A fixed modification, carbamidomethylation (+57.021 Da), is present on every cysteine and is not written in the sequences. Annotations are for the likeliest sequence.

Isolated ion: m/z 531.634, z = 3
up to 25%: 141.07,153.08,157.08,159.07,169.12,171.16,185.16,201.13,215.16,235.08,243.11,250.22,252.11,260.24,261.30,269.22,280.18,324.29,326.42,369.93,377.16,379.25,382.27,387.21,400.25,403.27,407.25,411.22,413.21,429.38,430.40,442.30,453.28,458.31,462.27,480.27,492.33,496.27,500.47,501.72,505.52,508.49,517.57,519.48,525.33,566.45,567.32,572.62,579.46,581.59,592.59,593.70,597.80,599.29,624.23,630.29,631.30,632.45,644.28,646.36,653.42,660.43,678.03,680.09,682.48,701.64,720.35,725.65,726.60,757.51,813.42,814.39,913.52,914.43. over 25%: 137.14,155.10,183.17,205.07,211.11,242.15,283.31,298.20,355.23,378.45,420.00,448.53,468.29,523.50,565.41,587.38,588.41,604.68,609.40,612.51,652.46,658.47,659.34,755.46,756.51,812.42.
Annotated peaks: 155.10 [y1 +K[+8.0142]] | 242.15 [y2 +S] | 355.23 [y3 +I] | 468.29 [y4 +I] | 565.41 [y5 +P] | 652.46 [y6 +S] | 812.42 [y7 +C] | 913.52 [y8 +T] | 250.22 [b2 +IK[+8.0142]] | 492.33 [b4 +EL] | 137.14 [y1-H2O] | 566.45 [y5 iso1] | 653.42 [y6 iso1] | 813.42 [y7 iso1]
Peptide call: IK[+8.0142]ELTSTCSPIISK[+8.0142]
Estimated confidence: 0.99
Explained intensity: 23%; Precursor neutral mass: 1591.880 Da

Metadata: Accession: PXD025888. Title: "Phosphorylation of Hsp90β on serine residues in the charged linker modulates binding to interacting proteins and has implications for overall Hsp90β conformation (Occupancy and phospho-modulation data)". Biological source: Homo sapiens. Instrument: Orbitrap Fusion. Expect fragment mass errors of up to 0.5 m/z.